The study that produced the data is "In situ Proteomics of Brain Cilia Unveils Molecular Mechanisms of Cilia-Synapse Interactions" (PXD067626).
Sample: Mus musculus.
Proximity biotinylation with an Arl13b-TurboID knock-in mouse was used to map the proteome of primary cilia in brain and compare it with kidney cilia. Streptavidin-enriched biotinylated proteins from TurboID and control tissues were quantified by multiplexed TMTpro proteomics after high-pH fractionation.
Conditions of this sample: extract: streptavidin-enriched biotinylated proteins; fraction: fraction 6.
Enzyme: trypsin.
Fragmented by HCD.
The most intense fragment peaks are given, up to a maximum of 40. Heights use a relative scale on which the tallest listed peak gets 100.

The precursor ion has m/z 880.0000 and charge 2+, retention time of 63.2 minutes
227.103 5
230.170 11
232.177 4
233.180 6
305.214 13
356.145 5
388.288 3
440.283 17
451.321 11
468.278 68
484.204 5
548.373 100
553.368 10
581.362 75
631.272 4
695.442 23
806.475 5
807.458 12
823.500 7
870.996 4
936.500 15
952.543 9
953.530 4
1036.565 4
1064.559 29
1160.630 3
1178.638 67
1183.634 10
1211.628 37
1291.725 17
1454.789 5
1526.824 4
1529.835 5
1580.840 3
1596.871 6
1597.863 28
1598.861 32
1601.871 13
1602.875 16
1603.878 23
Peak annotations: 227.103 is PE internal; 305.214 is intact tag; 356.145 is PEE internal; 440.283 is a1; 451.321 is y1; 468.278 is b1; 484.204 is PEEQ internal; 548.373 is y2; 553.368 is a2; 581.362 is b2; 631.272 is PEEQF internal; 695.442 is y3; 806.475 is y4-NH3; 807.458 is b4; 823.500 is y4; 870.996 is parent-H2O(2+); 936.500 is b5; 952.543 is y5; 1036.565 is a6; 1064.559 is b6; 1160.630 is y7-H2O; 1178.638 is y7; 1183.634 is a7; 1211.628 is b7; 1291.725 is y8
Match: [TMTpro]-YLPEEQFPK[TMTpro] [99%]
Modified residues: a TMTpro tag on the N-terminus and a TMTpro tag on K9; Elemental formula: C71[13C]14H129N13[15N]4O22; Error: +0.3 ppm; From protein: Sodium/potassium-transporting ATPase subunit alpha-3 (Atp1a3, Q6PIC6); Termini: one end was not made by the enzyme